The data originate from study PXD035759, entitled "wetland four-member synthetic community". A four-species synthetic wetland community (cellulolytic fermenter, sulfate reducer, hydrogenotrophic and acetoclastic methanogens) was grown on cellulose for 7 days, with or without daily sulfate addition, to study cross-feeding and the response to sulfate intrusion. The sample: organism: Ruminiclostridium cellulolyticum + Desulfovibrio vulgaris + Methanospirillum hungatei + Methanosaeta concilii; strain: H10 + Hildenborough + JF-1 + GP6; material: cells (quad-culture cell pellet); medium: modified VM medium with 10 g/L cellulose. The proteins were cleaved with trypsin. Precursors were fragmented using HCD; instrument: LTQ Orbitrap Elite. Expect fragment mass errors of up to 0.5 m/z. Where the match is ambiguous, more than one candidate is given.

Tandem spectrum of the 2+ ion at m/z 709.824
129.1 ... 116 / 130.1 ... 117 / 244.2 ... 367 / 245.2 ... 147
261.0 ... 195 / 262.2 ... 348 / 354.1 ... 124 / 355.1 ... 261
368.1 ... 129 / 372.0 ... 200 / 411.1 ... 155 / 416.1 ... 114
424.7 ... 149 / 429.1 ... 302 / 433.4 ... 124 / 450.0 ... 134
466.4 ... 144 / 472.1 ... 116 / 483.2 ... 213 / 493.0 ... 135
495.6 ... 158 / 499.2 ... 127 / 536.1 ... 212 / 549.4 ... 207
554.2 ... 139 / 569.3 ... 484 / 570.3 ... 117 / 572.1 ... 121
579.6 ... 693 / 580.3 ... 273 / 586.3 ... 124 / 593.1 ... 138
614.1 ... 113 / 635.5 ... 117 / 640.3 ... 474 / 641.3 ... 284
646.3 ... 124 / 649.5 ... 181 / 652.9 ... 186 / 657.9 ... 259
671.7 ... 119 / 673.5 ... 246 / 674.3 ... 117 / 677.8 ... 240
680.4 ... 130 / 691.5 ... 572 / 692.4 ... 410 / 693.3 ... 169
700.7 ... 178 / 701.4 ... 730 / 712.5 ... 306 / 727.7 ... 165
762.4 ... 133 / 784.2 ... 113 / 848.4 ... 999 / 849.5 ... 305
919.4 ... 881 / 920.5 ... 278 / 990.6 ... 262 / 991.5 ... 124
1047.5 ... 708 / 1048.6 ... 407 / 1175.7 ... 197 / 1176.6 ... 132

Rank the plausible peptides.
NEQGAAHAASGYSR
Reliability: 99%

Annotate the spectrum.
- 848.4: y8
- 919.4: y9
- 1047.5: y11
- 569.3: y5
- 640.3: y6
- 1048.6: y11 13C
- 244.2: b2
- 262.2: y2
- 849.5: y8 13C
- 429.1: b4
- 920.5: y9 13C
- 990.6: y10
- 355.1: b3-NH3
- 483.2: b5-NH3
- 372.0: b3
- 1175.7: y12
- 652.9: y13 2+
- 700.7: precursor-H2O 2+
- 411.1: b4-H2O
- 424.7: y8 2+
- 554.2: b6-NH3
- 762.4: b8-NH3
- 1176.6: y12 13C
- 991.5: y10 13C
- 354.1: b3-H2O
- 570.3: y5 13C